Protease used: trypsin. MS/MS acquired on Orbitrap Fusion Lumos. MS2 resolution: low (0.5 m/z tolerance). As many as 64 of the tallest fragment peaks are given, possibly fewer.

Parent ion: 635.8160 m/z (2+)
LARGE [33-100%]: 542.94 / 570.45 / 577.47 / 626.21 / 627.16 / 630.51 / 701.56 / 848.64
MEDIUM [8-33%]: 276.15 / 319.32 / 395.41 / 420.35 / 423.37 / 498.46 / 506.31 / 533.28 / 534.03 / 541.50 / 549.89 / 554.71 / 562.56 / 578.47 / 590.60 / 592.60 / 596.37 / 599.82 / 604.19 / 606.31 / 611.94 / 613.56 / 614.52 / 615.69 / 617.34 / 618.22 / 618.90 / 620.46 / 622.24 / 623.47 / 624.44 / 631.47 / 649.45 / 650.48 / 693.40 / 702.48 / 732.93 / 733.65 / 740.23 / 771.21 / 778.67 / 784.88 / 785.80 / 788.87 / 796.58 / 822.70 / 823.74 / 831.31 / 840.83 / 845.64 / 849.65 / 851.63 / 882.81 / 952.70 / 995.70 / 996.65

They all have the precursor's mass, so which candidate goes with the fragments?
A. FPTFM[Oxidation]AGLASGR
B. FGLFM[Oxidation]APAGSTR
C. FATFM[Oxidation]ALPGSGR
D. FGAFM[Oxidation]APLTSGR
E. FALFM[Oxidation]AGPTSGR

Best fit: D

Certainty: very high, 99%
Annotation: 319.32 is y3, 420.35 is y4, 630.51 is y6, 701.56 is y7, 848.64 is y8, 995.70 is y9, 498.46 is y9++, 534.03 is y10++, 562.56 is y11++, 276.15 is b3, 423.37 is b4, 570.45 is b5, 851.63 is b8, 952.70 is b9, 623.47 is b6-H2O, 395.41 is a4, 627.16 is precursor-H2O++, 631.47 is y6 iso1, 702.48 is y7 iso1, 849.65 is y8 iso1, 996.65 is y9 iso1